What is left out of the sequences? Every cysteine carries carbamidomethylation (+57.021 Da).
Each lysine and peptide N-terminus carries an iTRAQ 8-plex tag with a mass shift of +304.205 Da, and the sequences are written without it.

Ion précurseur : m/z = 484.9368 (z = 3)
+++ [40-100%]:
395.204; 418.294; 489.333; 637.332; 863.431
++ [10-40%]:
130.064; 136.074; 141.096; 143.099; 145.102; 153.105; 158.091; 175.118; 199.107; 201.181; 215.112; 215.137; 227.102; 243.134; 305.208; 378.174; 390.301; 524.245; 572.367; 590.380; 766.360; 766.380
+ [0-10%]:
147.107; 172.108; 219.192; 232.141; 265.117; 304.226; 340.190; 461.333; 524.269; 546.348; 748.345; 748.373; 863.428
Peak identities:
- 175.12: y1 +R
- 232.14: y2 +G
- 395.20: y3 +Y
- 524.25: y4 +E
- 637.33: y5 +L
- 766.38: y6 +E
- 863.43: y7 +P
- 418.29: b1 +L
- 489.33: b2 +A
- 590.38: b3 +T
- 158.09: y1-NH3
- 215.11: y2-NH3
- 378.17: y3-NH3
- 748.37: y6-H2O
- 572.37: b3-H2O
- 390.30: a1
- 461.33: a2
- 199.11: internal-TP
- 215.14: internal-EL-CO
- 227.10: internal-PE
- 243.13: internal-EL
- 136.07: imm. Y
Leading candidate: LATPELEYGR
Match confidence: near certain, 99%
Modified residues: only the fixed ones | Formula: C58[13C]7H105N16[15N]O20 | Precursor error: -2.8 ppm | Intensity explained: 72% | Bond coverage: 9 of 9 | Observed mass: 1451.789 Da

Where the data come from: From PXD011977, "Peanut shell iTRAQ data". Organism(s): Arachis hypogaea. The protease used was trypsin. The instrument in this experiment was TripleTOF 5600.